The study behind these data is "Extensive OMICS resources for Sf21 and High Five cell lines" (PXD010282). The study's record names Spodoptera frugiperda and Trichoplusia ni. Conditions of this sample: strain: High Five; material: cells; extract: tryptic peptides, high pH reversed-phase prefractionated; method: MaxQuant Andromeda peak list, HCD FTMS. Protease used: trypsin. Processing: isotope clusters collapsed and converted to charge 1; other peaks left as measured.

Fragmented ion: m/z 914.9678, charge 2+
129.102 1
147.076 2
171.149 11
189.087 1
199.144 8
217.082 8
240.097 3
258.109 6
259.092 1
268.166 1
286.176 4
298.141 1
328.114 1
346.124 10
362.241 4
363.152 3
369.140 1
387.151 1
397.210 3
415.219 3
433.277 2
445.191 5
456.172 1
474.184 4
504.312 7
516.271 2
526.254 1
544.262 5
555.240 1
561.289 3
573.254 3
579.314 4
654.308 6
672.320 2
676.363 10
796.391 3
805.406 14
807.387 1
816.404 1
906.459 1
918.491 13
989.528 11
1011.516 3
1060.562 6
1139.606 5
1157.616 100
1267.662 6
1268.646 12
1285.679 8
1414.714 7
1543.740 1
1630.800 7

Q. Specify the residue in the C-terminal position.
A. Residue: lysine (K).

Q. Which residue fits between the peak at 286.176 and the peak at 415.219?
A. The distance between the peaks is 129.043, which fits the residue mass of glutamate (E), 129.043.

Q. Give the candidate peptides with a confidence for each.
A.
* VVSEEQPAAIEGDAASKK | 99%

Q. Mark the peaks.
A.
  1157.616 y12
  805.406 y8
  918.491 y9
  1268.646 y13-NH3
  171.149 a2
  989.528 y10
  346.124 internal-SEE
  676.363 y7
  199.144 b2
  217.082 internal-SE
  1285.679 y13
  1414.714 y14
  504.312 y5
  1630.800 y16
  1060.562 y11
  654.308 b6-H2O
  258.109 internal-EQ
  1267.662 y13-H2O
  1139.606 y12-H2O
  544.262 b5
  445.191 internal-VSEE
  474.184 internal-SEEQ
  286.176 b3
  579.314 y12²⁺
  362.241 y3
  240.097 internal-EQ-H2O
  415.219 b4
  397.210 b4-H2O
  672.320 b6
  433.277 y4
  189.087 internal-SE-CO
  129.102 y1-H2O
  526.254 b5-H2O
  328.114 internal-SEE-H2O
  259.092 internal-EE
  387.151 internal-EEQ
  369.140 internal-EEQ-H2O
  807.387 y16-NH3²⁺
  906.459 precursor-NH3²⁺
  268.166 b3-H2O

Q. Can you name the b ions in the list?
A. b2, b3, b4, b5 and b6.

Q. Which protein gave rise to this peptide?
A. Aspartate--tRNA ligase, cytoplasmic (LOC113507036, A0A7E5WXW5, Trichoplusia ni), residues 2 to 19; the same sequence is also encoded elsewhere (other genes: 1).